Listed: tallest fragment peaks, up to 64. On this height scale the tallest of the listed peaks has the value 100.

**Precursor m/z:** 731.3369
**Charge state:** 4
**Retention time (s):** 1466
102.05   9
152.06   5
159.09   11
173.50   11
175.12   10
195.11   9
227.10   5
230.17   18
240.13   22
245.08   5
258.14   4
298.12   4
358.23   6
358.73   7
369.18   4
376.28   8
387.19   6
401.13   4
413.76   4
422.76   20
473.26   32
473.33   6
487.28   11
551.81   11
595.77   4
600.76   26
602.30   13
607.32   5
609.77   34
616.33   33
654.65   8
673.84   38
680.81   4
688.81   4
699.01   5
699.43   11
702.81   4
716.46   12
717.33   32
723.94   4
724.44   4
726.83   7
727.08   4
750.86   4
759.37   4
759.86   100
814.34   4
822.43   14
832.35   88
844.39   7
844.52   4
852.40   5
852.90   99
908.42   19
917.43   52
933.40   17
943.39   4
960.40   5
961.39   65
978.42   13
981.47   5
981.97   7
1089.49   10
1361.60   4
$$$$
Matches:
* GADEDDEK[TMT6plex]EWGDDEEEQPSK[TMT6plex]R - 99%
PTMs: a TMT 6/10/11-plex tag on K8 and a TMT 6/10/11-plex tag on K20; Elemental formula: C115[13C]8H186N30[15N]2O50; Monoisotopic mass: 2921.3205 Da; Share of listed intensity explained: 57%; Bond coverage: 10 of 20; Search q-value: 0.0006; Species: Homo sapiens
Fragment ions: Imm-E 102.05, Imm-W 159.09, y1 175.12, intact tag 230.17, DE internal 245.08, y4++ 358.73, y5-H2O++ 413.76, y5++ 422.76, y6++ 487.28, y7++ 551.81, b9-H2O++ 600.76, y8-H2O++ 607.32, b9++ 609.77, y8++ 616.33, y9++ 673.84, y4-NH3 699.43, b10++ 702.81, y4 716.46, precursor-H2O++++ 726.83, precursor-NH3++++ 727.08, y11-H2O++ 750.86, y11++ 759.86, y12-NH3++ 844.39, y5 844.52, y12++ 852.90, y13-H2O++ 908.42, y13++ 917.43, b8 1089.49

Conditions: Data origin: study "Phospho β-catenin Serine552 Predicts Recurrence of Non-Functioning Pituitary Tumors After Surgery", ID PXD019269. The specimen is from Homo sapiens. Sample details: material: pituitary tumour tissue; clinical group: non-functioning pituitary tumour; extract: TiO2 phosphopeptide enrichment; tmt channels: non-invasive/non-recurrent (126), invasive (127, 129), recurrent (130); fraction: bRPLC fraction 11. Proteolysis: trypsin. Instrument used: LTQ Orbitrap. Fragmentation used: HCD.